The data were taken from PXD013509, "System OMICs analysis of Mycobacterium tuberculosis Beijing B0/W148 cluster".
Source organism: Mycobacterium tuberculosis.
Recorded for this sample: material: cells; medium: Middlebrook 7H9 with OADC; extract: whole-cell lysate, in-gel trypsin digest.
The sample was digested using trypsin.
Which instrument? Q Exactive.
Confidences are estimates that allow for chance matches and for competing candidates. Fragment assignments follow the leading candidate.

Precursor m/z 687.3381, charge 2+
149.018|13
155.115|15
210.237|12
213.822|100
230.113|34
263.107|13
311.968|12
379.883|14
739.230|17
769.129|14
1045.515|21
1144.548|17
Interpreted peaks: 230.113 (b2), 1045.515 (y8), 1144.548 (y9)
Peptide matches: {"TQVPTEWDELR": 0.60}
Measured neutral mass: 1372.662 Da